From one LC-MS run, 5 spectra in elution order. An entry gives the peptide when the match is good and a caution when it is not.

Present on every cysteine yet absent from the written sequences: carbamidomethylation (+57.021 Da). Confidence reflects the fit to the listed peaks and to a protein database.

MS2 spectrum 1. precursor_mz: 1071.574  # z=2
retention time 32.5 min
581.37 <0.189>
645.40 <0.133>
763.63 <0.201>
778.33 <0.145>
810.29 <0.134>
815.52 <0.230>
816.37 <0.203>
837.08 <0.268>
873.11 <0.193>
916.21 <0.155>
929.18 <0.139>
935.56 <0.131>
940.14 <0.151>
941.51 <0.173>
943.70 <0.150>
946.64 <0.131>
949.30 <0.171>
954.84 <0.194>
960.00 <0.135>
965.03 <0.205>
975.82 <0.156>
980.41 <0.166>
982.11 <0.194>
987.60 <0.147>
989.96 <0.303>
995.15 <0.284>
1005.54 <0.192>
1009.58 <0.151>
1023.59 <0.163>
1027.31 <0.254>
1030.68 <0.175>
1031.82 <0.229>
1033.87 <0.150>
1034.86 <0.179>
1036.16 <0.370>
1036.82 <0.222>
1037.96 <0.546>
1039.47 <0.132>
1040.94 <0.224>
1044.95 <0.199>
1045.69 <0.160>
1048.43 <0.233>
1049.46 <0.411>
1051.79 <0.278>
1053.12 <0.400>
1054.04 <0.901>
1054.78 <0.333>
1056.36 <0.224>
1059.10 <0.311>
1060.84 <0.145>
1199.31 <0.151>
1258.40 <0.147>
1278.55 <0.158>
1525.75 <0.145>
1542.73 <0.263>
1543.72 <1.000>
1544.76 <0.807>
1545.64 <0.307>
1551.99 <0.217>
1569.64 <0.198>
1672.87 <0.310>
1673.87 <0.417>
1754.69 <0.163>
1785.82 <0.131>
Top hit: GSVIIEPTSGN[+0.9840]TGIGLASVAAAR (0.45); or none of these (0.55)
Fragment annotation:
581.37 <0.189> b6-H2O
645.40 <0.133> y7
763.63 <0.201> ?
778.33 <0.145> ?
810.29 <0.134> ?
815.52 <0.230> y9
816.37 <0.203> ?
837.08 <0.268> y18²⁺
873.11 <0.193> ?
916.21 <0.155> ?
929.18 <0.139> ?
935.56 <0.131> ?
940.14 <0.151> ?
941.51 <0.173> b10
943.70 <0.150> ?
946.64 <0.131> ?
949.30 <0.171> ?
954.84 <0.194> ?
960.00 <0.135> ?
965.03 <0.205> ?
975.82 <0.156> ?
980.41 <0.166> ?
982.11 <0.194> ?
987.60 <0.147> ?
989.96 <0.303> ?
995.15 <0.284> ?
1005.54 <0.192> ?
1009.58 <0.151> ?
1023.59 <0.163> ?
1027.31 <0.254> ?
1030.68 <0.175> ?
1031.82 <0.229> ?
1033.87 <0.150> ?
1034.86 <0.179> ?
1036.16 <0.370> ?
1036.82 <0.222> ?
1037.96 <0.546> ?
1039.47 <0.132> b11-NH3
1040.94 <0.224> ?
1044.95 <0.199> ?
1045.69 <0.160> ?
1048.43 <0.233> ?
1049.46 <0.411> ?
1051.79 <0.278> ?
1053.12 <0.400> ?
1054.04 <0.901> ?
1054.78 <0.333> ?
1056.36 <0.224> b11
1059.10 <0.311> ?
1060.84 <0.145> ?
1199.31 <0.151> ?
1258.40 <0.147> y14
1278.55 <0.158> ?
1525.75 <0.145> y17-H2O
1542.73 <0.263> ?
1543.72 <1.000> y17
1544.76 <0.807> y17 isotope
1545.64 <0.307> ?
1551.99 <0.217> ?
1569.64 <0.198> ?
1672.87 <0.310> y18
1673.87 <0.417> ?
1754.69 <0.163> b19
1785.82 <0.131> y19

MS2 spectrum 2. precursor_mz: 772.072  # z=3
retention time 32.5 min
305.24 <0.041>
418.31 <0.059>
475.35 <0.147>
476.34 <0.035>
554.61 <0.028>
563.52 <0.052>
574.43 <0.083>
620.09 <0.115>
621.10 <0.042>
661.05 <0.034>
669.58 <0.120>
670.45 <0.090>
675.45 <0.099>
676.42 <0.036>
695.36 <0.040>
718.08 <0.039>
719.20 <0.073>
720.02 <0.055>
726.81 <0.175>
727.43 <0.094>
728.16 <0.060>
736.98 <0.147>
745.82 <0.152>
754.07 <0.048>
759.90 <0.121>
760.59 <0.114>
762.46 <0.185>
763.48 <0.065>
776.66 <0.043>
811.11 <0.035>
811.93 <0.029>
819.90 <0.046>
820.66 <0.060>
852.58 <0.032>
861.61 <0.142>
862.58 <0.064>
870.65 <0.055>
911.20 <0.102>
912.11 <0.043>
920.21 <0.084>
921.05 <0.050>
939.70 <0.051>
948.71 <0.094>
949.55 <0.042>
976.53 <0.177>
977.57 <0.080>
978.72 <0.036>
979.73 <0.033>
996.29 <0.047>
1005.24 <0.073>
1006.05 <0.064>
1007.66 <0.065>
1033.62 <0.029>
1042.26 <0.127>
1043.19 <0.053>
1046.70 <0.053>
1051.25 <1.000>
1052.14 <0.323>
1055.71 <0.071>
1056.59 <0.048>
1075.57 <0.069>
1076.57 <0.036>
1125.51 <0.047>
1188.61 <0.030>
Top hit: IVSGGTDNHLMLVDVSTVGLTGK as its M+1 isotope (0.55); or IVSGGTDN[+0.9840]HLMLVDVSTVGLTGK (0.25); or none of these (0.20)
Fragment annotation for the leading candidate:
305.24 <0.041> y3
418.31 <0.059> y4
475.35 <0.147> y5
476.34 <0.035> y5 isotope
554.61 <0.028> ?
563.52 <0.052> b11²⁺
574.43 <0.083> y6
620.09 <0.115> b12²⁺
621.10 <0.042> ?
661.05 <0.034> ?
669.58 <0.120> b13²⁺
670.45 <0.090> ?
675.45 <0.099> y7
676.42 <0.036> y7 isotope
695.36 <0.040> ?
718.08 <0.039> ?
719.20 <0.073> ?
720.02 <0.055> ?
726.81 <0.175> b14²⁺
727.43 <0.094> ?
728.16 <0.060> ?
736.98 <0.147> ?
745.82 <0.152> ?
754.07 <0.048> ?
759.90 <0.121> ?
760.59 <0.114> ?
762.46 <0.185> y8
763.48 <0.065> y8 isotope
776.66 <0.043> ?
811.11 <0.035> ?
811.93 <0.029> ?
819.90 <0.046> ?
820.66 <0.060> ?
852.58 <0.032> ?
861.61 <0.142> y9
862.58 <0.064> y9 isotope
870.65 <0.055> b17²⁺
911.20 <0.102> b18-H2O²⁺
912.11 <0.043> ?
920.21 <0.084> b18²⁺
921.05 <0.050> ?
939.70 <0.051> ?
948.71 <0.094> b19²⁺
949.55 <0.042> ?
976.53 <0.177> y10
977.57 <0.080> y10 isotope
978.72 <0.036> ?
979.73 <0.033> ?
996.29 <0.047> ?
1005.24 <0.073> b20²⁺
1006.05 <0.064> ?
1007.66 <0.065> y20²⁺
1033.62 <0.029> ?
1042.26 <0.127> y21-H2O²⁺
1043.19 <0.053> ?
1046.70 <0.053> ?
1051.25 <1.000> y21²⁺
1052.14 <0.323> ?
1055.71 <0.071> b21²⁺
1056.59 <0.048> ?
1075.57 <0.069> ?
1076.57 <0.036> ?
1125.51 <0.047> b11
1188.61 <0.030> ?

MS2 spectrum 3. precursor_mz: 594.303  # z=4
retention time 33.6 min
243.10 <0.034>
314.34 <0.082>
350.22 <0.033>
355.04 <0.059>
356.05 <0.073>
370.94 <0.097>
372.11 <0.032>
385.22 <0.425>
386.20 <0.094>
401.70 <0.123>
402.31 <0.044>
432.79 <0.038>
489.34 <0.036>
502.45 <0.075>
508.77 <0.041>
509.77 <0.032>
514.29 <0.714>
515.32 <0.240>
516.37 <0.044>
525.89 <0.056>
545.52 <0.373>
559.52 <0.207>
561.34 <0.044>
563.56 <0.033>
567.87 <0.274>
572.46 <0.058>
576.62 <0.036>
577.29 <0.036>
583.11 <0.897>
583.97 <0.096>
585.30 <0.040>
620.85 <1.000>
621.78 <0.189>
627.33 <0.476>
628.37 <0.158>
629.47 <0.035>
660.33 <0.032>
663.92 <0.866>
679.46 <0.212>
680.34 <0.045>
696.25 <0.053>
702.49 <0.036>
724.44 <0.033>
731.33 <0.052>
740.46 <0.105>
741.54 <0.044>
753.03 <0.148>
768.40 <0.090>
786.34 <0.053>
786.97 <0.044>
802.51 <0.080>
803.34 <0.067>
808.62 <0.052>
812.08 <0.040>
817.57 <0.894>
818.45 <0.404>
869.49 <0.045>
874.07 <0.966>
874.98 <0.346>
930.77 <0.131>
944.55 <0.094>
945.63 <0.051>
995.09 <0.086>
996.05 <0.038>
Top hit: SHHNVGGLPEDVDFELIEPLR as its M+1 isotope (0.99)
Fragment annotation:
243.10 <0.034> ?
314.34 <0.082> y5²⁺
350.22 <0.033> ?
355.04 <0.059> ?
356.05 <0.073> ?
370.94 <0.097> y6²⁺
372.11 <0.032> ?
385.22 <0.425> y3
386.20 <0.094> y3 isotope
401.70 <0.123> b8²⁺
402.31 <0.044> ?
432.79 <0.038> ?
489.34 <0.036> ?
502.45 <0.075> ?
508.77 <0.041> ?
509.77 <0.032> ?
514.29 <0.714> y4
515.32 <0.240> y4 isotope
516.37 <0.044> ?
525.89 <0.056> ?
545.52 <0.373> b15³⁺
559.52 <0.207> ?
561.34 <0.044> ?
563.56 <0.033> ?
567.87 <0.274> ?
572.46 <0.058> b11²⁺
576.62 <0.036> ?
577.29 <0.036> ?
583.11 <0.897> b16³⁺
583.97 <0.096> ?
585.30 <0.040> ?
620.85 <1.000> b17³⁺
621.78 <0.189> ?
627.33 <0.476> y5
628.37 <0.158> y5 isotope
629.47 <0.035> ?
660.33 <0.032> ?
663.92 <0.866> b18³⁺
679.46 <0.212> b13²⁺
680.34 <0.045> ?
696.25 <0.053> ?
702.49 <0.036> ?
724.44 <0.033> ?
731.33 <0.052> ?
740.46 <0.105> y6
741.54 <0.044> y6 isotope
753.03 <0.148> b14²⁺
768.40 <0.090> ?
786.34 <0.053> y13²⁺
786.97 <0.044> ?
802.51 <0.080> b8
803.34 <0.067> ?
808.62 <0.052> ?
812.08 <0.040> ?
817.57 <0.894> b15²⁺
818.45 <0.404> ?
869.49 <0.045> y7
874.07 <0.966> b16²⁺
874.98 <0.346> ?
930.77 <0.131> b17²⁺
944.55 <0.094> ?
945.63 <0.051> ?
995.09 <0.086> b18²⁺
996.05 <0.038> ?

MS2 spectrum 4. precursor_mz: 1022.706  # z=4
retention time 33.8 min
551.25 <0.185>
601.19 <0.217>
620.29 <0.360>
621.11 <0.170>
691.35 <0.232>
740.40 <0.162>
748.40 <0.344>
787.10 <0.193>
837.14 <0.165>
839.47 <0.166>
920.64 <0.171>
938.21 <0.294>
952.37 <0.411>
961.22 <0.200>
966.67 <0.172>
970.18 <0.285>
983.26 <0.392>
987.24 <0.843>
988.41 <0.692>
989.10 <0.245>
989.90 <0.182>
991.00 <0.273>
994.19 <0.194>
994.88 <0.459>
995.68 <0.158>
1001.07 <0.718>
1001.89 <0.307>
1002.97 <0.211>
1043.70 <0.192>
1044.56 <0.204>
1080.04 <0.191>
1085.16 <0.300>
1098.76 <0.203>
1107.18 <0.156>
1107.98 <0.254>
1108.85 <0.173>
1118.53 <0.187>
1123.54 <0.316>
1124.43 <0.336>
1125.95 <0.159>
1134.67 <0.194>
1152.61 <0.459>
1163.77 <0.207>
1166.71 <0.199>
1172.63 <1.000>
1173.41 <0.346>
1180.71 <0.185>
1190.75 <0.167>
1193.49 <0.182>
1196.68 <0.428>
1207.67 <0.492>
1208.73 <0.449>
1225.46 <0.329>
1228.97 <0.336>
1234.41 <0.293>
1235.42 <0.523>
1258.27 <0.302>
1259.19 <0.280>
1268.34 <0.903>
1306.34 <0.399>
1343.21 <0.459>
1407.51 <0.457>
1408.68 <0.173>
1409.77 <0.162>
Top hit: DGLTDAFN[+0.9840]HYHMGITAENVAEQYDVTREDQDDFAAK (0.45); or DGLTDAFNHYHMGITAEN[+0.9840]VAEQYDVTREDQDDFAAK (0.35); or none of these (0.20)
Fragment annotation for the leading candidate:
551.25 <0.185> y5
601.19 <0.217> ?
620.29 <0.360> ?
621.11 <0.170> ?
691.35 <0.232> ?
740.40 <0.162> ?
748.40 <0.344> ?
787.10 <0.193> ?
837.14 <0.165> y14²⁺
839.47 <0.166> ?
920.64 <0.171> ?
938.21 <0.294> b17²⁺
952.37 <0.411> ?
961.22 <0.200> ?
966.67 <0.172> ?
970.18 <0.285> ?
983.26 <0.392> ?
987.24 <0.843> ?
988.41 <0.692> ?
989.10 <0.245> ?
989.90 <0.182> ?
991.00 <0.273> ?
994.19 <0.194> ?
994.88 <0.459> b18²⁺
995.68 <0.158> ?
1001.07 <0.718> y17²⁺
1001.89 <0.307> ?
1002.97 <0.211> ?
1043.70 <0.192> ?
1044.56 <0.204> b19²⁺
1080.04 <0.191> b20²⁺
1085.16 <0.300> y28³⁺
1098.76 <0.203> ?
1107.18 <0.156> ?
1107.98 <0.254> y19²⁺
1108.85 <0.173> ?
1118.53 <0.187> b10-NH3
1123.54 <0.316> y29³⁺
1124.43 <0.336> ?
1125.95 <0.159> ?
1134.67 <0.194> ?
1152.61 <0.459> ?
1163.77 <0.207> ?
1166.71 <0.199> ?
1172.63 <1.000> ?
1173.41 <0.346> ?
1180.71 <0.185> ?
1190.75 <0.167> ?
1193.49 <0.182> ?
1196.68 <0.428> ?
1207.67 <0.492> y21²⁺
1208.73 <0.449> ?
1225.46 <0.329> ?
1228.97 <0.336> ?
1234.41 <0.293> ?
1235.42 <0.523> ?
1258.27 <0.302> y22²⁺
1259.19 <0.280> ?
1268.34 <0.903> y33³⁺
1306.34 <0.399> ?
1343.21 <0.459> y24²⁺
1407.51 <0.457> ?
1408.68 <0.173> ?
1409.77 <0.162> ?

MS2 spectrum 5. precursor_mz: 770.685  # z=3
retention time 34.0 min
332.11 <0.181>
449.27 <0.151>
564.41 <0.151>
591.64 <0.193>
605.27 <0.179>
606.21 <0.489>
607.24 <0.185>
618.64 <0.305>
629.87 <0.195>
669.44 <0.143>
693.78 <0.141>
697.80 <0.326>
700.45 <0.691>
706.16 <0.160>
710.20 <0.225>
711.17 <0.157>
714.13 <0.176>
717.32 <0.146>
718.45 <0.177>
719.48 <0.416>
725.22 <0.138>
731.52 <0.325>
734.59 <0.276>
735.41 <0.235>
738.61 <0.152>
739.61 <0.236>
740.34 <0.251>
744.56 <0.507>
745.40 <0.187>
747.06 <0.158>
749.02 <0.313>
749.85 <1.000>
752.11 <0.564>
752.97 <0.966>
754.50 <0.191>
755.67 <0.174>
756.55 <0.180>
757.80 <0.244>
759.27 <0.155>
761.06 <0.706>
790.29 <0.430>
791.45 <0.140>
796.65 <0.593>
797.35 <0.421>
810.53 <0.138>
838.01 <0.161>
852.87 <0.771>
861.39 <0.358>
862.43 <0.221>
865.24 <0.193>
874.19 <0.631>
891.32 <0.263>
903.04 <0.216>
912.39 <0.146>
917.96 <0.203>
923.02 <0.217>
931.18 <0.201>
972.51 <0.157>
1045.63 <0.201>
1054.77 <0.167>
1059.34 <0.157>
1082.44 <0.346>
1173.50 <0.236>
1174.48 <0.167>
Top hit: TTFVDPDDPANFEAAIN[+0.9840]ENTK (0.55); or TTFVDPDDPANFEAAINEN[+0.9840]TK (0.45)
Fragment annotation for the leading candidate:
332.11 <0.181> b3-H2O
449.27 <0.151> b4
564.41 <0.151> ?
591.64 <0.193> ?
605.27 <0.179> ?
606.21 <0.489> y5
607.24 <0.185> y5 isotope
618.64 <0.305> ?
629.87 <0.195> ?
669.44 <0.143> ?
693.78 <0.141> ?
697.80 <0.326> ?
700.45 <0.691> ?
706.16 <0.160> ?
710.20 <0.225> y13²⁺
711.17 <0.157> ?
714.13 <0.176> ?
717.32 <0.146> ?
718.45 <0.177> ?
719.48 <0.416> y6
725.22 <0.138> b13²⁺
731.52 <0.325> ?
734.59 <0.276> ?
735.41 <0.235> ?
738.61 <0.152> ?
739.61 <0.236> ?
740.34 <0.251> ?
744.56 <0.507> ?
745.40 <0.187> ?
747.06 <0.158> ?
749.02 <0.313> ?
749.85 <1.000> ?
752.11 <0.564> ?
752.97 <0.966> ?
754.50 <0.191> ?
755.67 <0.174> ?
756.55 <0.180> ?
757.80 <0.244> ?
759.27 <0.155> ?
761.06 <0.706> b14²⁺
790.29 <0.430> y7
791.45 <0.140> y7 isotope
796.65 <0.593> b15²⁺
797.35 <0.421> ?
810.53 <0.138> ?
838.01 <0.161> ?
852.87 <0.771> b16²⁺
861.39 <0.358> y8
862.43 <0.221> y8 isotope
865.24 <0.193> ?
874.19 <0.631> y16²⁺
891.32 <0.263> b8
903.04 <0.216> ?
912.39 <0.146> ?
917.96 <0.203> ?
923.02 <0.217> ?
931.18 <0.201> ?
972.51 <0.157> ?
1045.63 <0.201> ?
1054.77 <0.167> y19²⁺
1059.34 <0.157> b10
1082.44 <0.346> b20²⁺
1173.50 <0.236> b11
1174.48 <0.167> b11 isotope

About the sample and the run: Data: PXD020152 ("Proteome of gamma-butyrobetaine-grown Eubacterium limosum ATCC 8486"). Species sampled: Eubacterium limosum. The sample: strain: ATCC 8486; genome: CP019962.1; material: cells; treatment: gamma-butyrobetaine as growth substrate; dose: 50 mM; medium: defined anaerobic low salt medium. Proteolysis was carried out with trypsin. Analysis was carried out on Orbitrap Fusion. Fragment tolerance: 0.5 m/z.